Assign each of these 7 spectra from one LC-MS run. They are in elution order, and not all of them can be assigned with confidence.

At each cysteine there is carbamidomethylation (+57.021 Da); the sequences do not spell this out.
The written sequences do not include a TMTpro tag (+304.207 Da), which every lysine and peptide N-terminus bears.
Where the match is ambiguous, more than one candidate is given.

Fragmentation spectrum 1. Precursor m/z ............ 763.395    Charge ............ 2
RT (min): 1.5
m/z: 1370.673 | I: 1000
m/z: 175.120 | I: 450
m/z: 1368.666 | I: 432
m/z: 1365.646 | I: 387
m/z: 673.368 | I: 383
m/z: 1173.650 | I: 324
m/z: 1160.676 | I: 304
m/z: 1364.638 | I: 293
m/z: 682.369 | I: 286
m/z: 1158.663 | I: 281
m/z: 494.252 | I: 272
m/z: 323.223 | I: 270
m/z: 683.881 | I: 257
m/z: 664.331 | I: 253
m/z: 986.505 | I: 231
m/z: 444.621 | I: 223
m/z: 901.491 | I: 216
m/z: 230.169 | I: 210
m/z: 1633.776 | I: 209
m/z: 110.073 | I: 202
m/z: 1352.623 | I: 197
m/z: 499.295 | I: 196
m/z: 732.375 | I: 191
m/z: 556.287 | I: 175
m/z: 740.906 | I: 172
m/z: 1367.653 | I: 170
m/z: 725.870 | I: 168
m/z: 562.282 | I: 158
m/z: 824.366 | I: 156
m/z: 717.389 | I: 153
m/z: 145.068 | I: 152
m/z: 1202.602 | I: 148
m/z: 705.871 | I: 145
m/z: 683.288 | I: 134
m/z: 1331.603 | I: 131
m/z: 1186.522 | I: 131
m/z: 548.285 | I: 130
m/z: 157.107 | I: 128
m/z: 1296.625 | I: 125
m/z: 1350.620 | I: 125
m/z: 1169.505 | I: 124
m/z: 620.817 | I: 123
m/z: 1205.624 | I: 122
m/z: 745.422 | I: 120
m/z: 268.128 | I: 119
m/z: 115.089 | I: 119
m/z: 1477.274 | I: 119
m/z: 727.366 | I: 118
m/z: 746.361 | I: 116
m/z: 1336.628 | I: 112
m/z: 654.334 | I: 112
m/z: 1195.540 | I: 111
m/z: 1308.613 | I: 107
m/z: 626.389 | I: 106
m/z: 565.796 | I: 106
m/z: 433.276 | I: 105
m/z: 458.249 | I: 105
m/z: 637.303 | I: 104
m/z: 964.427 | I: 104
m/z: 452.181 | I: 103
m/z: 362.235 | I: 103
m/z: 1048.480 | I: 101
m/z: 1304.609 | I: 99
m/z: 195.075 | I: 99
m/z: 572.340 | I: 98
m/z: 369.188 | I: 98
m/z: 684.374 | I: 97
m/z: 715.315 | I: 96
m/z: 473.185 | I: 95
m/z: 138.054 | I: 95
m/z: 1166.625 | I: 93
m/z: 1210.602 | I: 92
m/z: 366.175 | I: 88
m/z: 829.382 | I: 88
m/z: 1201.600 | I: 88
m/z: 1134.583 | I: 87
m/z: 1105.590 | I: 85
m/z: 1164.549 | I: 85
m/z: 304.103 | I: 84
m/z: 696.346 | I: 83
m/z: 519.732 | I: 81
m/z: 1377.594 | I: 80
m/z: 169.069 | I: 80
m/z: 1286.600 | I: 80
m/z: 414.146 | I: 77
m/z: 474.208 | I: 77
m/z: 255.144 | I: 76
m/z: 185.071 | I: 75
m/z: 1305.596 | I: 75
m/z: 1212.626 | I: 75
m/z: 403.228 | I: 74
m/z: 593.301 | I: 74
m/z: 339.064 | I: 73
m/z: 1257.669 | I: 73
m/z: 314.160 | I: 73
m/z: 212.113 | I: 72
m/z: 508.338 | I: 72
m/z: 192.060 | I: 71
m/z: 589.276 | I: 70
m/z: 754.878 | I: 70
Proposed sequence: GHMLENHVER
Match confidence: fairly confident
Modifications: only the fixed ones | Backbone bonds with an ion: 6 of 9 | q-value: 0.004 | Protein: Inter-alpha-trypsin inhibitor heavy chain H1 (ITIH1, P19827)
Peak identities: y1 = 175.12; b6 = 986.51; H immonium = 110.07; b2 = 499.30; b7++ = 562.28; y1-H2O = 157.11; b8-NH3 = 1205.62; y5 = 654.33; y5-NH3 = 637.30; b1 = 362.24; y9 = 1164.55; y3 = 403.23; precursor-NH3++ = 754.88

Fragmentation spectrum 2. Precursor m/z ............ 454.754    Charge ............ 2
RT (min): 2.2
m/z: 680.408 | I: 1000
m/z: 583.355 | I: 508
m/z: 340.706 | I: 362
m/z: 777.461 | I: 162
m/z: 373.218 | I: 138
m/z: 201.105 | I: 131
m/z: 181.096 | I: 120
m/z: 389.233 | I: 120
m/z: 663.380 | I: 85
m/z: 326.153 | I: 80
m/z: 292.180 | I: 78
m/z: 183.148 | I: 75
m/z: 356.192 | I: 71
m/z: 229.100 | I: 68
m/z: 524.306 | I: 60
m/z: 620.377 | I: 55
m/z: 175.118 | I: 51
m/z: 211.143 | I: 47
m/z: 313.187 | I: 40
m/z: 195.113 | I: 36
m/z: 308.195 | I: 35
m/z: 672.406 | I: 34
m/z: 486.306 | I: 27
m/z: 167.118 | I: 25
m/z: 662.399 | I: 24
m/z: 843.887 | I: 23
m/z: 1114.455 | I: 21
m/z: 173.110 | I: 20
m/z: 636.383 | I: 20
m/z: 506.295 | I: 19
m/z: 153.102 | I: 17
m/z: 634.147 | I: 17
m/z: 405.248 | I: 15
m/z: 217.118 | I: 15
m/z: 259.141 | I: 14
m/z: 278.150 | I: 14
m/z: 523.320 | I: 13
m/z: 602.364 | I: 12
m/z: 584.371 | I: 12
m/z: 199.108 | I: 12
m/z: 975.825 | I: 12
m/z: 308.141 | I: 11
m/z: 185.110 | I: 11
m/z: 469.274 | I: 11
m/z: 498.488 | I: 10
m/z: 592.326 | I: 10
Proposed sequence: not identified

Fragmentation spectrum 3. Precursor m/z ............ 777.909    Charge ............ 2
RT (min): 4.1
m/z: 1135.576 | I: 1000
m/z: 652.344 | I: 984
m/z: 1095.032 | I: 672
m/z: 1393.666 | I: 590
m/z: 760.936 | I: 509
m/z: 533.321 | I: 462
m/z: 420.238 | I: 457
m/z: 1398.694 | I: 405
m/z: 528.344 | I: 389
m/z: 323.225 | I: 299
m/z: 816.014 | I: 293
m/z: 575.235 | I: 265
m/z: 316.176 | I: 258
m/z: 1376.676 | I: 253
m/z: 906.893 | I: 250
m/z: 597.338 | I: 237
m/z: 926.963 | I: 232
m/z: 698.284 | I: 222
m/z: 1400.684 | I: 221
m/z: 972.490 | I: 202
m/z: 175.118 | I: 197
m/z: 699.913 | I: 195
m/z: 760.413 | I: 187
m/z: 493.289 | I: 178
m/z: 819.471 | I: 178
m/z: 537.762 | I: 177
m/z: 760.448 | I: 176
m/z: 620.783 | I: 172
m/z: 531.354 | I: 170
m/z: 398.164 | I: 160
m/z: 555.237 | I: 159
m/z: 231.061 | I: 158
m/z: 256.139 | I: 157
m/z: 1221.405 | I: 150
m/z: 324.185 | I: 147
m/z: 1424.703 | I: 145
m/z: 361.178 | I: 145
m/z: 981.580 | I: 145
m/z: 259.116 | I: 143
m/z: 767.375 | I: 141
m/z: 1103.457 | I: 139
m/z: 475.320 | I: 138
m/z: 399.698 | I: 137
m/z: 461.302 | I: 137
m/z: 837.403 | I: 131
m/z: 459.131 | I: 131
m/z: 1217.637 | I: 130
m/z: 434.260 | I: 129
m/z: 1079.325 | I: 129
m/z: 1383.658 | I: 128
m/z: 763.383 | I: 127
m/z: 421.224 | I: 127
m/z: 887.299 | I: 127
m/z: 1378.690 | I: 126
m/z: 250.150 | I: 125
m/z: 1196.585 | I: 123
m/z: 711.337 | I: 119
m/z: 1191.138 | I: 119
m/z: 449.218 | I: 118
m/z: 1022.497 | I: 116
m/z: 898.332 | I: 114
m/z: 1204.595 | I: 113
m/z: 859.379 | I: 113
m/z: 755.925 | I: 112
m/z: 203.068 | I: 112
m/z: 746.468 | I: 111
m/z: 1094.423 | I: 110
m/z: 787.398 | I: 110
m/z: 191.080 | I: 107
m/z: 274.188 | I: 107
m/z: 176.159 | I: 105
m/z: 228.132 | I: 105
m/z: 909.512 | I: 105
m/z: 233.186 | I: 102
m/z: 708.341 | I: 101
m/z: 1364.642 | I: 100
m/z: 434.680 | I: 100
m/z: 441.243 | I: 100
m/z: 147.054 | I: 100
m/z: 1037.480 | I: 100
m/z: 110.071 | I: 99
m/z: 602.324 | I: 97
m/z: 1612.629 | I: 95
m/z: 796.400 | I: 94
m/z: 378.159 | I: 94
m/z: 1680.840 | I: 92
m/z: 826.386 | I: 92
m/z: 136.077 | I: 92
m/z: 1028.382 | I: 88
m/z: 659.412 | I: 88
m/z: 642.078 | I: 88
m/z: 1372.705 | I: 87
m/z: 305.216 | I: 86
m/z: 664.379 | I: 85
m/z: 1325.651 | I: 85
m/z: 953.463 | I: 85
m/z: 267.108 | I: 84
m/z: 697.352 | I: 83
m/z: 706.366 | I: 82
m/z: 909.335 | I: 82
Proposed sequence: DLPSADSVQYR
Match confidence: leaning
Peak identities: y10 = 1135.58; y5 = 652.34; b2 = 533.32; b1 = 420.24; b7-H2O = 972.49; y1 = 175.12; y6 = 767.38; b9 = 1217.64; y3-NH3 = 449.22; y9 = 1022.50; Y immonium = 136.08; intact tag = 305.22

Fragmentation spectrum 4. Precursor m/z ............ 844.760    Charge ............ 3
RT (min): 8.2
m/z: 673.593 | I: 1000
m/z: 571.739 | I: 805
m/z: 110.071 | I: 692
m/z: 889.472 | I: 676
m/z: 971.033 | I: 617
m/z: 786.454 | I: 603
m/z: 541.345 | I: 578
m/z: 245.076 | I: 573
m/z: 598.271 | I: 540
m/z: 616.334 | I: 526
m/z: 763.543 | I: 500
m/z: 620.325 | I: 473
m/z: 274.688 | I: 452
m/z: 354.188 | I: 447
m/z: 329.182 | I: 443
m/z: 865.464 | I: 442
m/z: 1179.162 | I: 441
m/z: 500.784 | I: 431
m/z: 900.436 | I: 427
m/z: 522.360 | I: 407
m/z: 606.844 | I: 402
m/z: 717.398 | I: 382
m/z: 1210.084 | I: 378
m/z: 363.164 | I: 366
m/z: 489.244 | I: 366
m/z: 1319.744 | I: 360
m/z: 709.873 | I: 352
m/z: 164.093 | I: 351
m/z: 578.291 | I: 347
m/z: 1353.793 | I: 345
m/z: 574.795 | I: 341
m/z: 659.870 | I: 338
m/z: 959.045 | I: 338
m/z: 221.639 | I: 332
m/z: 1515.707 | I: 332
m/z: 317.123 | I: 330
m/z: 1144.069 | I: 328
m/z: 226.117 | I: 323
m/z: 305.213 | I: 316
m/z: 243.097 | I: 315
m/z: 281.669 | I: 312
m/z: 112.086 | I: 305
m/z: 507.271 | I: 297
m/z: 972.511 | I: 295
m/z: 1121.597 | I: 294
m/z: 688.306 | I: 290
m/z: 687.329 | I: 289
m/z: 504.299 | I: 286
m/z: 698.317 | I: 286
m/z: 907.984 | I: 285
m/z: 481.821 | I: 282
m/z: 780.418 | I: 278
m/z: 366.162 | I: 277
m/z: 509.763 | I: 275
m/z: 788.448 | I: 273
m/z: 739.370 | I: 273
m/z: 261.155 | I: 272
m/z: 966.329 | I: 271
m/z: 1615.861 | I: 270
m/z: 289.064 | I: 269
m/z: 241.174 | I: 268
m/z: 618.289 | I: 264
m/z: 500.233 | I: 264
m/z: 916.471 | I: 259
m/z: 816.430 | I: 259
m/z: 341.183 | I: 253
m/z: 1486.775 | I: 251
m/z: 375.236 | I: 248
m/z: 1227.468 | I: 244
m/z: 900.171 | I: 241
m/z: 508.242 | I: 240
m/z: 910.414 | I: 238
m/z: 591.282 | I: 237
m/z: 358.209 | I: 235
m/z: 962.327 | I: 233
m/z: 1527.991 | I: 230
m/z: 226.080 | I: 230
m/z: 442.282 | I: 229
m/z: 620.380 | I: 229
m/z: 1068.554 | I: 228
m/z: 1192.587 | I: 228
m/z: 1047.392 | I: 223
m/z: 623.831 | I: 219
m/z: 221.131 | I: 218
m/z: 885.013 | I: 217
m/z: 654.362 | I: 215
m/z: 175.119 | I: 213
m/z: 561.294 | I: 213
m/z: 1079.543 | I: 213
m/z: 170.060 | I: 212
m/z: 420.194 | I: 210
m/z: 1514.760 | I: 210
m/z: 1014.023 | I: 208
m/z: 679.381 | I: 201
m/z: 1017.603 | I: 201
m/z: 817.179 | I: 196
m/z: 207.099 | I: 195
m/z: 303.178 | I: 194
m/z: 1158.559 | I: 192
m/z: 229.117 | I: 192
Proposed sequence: unassigned

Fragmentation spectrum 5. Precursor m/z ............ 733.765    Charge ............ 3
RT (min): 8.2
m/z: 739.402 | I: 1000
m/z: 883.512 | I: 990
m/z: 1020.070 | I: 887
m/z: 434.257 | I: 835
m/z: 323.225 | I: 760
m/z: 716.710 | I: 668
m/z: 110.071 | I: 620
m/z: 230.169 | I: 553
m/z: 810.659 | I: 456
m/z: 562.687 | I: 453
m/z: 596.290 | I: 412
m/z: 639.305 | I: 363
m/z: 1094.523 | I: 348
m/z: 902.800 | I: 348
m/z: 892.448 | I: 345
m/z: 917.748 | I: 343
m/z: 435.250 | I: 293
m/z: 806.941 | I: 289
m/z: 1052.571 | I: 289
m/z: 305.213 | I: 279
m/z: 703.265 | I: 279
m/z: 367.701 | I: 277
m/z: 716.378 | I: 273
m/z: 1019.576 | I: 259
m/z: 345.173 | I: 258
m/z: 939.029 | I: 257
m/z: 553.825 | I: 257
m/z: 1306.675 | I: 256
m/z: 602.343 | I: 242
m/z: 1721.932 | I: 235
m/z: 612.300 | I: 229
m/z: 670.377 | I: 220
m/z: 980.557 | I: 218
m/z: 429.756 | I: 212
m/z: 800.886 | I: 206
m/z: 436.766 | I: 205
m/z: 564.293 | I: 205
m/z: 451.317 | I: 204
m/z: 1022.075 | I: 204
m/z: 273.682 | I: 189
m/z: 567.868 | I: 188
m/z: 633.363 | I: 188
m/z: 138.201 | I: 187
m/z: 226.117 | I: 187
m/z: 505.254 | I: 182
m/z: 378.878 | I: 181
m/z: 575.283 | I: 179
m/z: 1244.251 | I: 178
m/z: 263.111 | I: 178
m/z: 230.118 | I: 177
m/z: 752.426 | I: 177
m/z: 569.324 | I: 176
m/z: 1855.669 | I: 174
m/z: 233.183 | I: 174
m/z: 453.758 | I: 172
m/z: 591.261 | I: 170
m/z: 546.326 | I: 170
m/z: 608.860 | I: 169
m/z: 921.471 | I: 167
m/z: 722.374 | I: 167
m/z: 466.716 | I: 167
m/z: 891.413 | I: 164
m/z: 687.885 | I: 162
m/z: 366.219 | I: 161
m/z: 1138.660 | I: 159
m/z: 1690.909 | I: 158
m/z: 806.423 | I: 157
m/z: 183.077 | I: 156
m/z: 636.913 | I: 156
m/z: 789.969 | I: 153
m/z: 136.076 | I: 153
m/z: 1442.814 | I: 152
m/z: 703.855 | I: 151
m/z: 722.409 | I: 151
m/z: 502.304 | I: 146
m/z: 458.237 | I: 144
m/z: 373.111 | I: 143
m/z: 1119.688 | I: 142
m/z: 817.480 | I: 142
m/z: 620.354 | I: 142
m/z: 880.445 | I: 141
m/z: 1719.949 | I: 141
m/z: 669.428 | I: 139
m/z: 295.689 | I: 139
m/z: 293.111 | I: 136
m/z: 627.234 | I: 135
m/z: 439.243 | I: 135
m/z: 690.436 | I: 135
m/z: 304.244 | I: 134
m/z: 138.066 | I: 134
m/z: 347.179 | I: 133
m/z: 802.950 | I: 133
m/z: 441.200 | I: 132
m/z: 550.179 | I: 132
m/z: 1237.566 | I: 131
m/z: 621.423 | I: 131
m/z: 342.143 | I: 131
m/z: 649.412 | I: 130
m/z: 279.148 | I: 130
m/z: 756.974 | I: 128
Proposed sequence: unidentified

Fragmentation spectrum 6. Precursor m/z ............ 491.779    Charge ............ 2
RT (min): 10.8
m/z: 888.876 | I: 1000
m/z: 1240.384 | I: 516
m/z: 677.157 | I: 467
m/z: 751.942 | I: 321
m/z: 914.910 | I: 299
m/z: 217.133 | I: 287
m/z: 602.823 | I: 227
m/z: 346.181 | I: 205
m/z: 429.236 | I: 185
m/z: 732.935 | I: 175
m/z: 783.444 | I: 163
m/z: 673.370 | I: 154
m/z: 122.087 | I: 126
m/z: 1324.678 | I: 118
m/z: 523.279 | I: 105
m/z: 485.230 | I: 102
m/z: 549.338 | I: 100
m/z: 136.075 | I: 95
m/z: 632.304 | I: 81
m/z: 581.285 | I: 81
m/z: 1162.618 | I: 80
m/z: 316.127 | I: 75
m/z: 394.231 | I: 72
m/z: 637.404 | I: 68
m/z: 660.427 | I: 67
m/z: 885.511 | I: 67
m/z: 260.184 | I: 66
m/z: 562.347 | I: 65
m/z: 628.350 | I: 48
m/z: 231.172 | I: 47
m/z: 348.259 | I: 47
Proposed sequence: none found

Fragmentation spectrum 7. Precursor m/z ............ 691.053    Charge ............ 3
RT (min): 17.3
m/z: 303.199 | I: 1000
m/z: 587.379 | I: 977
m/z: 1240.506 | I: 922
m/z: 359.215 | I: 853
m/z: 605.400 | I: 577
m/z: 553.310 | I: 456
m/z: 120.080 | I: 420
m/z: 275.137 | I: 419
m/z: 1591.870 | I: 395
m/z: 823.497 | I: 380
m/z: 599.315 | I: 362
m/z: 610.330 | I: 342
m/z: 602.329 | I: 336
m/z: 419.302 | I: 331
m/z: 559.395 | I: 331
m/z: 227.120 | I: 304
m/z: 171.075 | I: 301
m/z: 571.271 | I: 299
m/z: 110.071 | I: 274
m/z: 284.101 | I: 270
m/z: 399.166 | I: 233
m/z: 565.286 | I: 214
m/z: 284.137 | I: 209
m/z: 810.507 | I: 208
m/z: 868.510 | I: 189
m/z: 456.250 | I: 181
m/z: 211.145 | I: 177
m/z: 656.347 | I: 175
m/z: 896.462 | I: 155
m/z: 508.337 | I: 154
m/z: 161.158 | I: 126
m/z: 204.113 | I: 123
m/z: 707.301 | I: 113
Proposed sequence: no reliable match

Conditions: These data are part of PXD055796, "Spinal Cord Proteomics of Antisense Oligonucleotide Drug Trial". Sample organism: Homo sapiens. Sample conditions: run type: fraction series; material: spinal cord tissue; extract: high-pH reversed-phase peptide fraction; fraction: 54. The proteins underwent trypsin digestion. Acquisition details: instrument Orbitrap Astral, fragmentation HCD.